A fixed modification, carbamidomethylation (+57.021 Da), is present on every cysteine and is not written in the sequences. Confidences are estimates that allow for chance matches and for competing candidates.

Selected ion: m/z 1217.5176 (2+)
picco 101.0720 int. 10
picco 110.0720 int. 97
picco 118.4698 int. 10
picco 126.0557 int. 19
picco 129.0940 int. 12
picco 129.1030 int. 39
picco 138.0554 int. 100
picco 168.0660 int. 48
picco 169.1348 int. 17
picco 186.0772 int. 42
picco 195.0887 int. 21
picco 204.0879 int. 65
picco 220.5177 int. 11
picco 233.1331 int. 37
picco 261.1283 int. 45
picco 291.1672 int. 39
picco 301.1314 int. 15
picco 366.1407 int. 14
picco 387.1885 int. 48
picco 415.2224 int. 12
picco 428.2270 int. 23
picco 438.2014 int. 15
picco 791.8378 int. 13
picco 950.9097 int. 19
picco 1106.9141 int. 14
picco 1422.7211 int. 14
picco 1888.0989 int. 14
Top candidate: M(ox)LADSPPQDHSCCSGALYHGSK 0.60
Precursor neutral mass: 2433.021 Da
Peak labels:
101.0720,imm Q
110.0720,imm H
129.1030,y(1)-18
233.1331,a(2)
261.1283,b(2)
291.1672,y(3)
387.1885,internal LADS
428.2270,y(4)
438.2014,internal PPQD
950.9097,y(17)^2

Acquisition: Proteins were digested with trypsin. Instrument: Q Exactive, HCD.